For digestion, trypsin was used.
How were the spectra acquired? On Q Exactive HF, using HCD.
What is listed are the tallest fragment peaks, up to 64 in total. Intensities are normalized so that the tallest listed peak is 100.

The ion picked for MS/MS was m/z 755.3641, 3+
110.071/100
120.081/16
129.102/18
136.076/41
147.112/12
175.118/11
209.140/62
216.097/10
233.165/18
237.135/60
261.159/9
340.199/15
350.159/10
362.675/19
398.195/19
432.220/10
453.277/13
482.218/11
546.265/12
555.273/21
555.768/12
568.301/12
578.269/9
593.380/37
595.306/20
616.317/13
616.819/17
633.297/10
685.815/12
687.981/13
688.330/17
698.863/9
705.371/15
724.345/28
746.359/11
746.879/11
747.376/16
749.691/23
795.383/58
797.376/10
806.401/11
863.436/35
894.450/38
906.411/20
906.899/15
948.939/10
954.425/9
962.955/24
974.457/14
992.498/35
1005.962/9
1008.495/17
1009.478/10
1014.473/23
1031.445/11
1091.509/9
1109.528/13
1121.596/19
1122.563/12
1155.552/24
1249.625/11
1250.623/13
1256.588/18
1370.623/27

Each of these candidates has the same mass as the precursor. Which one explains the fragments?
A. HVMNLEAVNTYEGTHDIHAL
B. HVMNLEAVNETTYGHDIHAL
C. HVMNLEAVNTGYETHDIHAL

(A)

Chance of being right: 99%
Peak labels: 340.199 -> y3 +HAL, 453.277 -> y4 +I, 568.301 -> y5 +D, 705.371 -> y6 +H, 806.401 -> y7 +T, 863.436 -> y8 +G, 432.220 -> y8 2+, 992.498 -> y9 +E, 1155.552 -> y10 +Y, 578.269 -> y10 2+, 1256.588 -> y11 +T, 1370.623 -> y12 +N, 685.815 -> y12 2+, 948.939 -> y17 2+, 1014.473 -> y18 2+ +M, 237.135 -> b2 +HV, 482.218 -> b4 +MN, 595.306 -> b5 +L, 724.345 -> b6 +E, 362.675 -> b6 2+, 795.383 -> b7 +A, 398.195 -> b7 2+, 894.450 -> b8 +V, 1008.495 -> b9 +N, 1109.528 -> b10 +T, 555.273 -> b10 2+, 906.411 -> b16 2+, 962.955 -> b17 2+ +I, 974.457 -> y9-H2O, 1005.962 -> y18-NH3 2+, 350.159 -> b3-H2O, 1091.509 -> b10-H2O, 546.265 -> b10-H2O 2+, 954.425 -> b17-NH3 2+, 209.140 -> a2, 749.691 -> prec-NH3 3+, 216.097 -> int NT, 110.071 -> H immonium, 136.076 -> Y immonium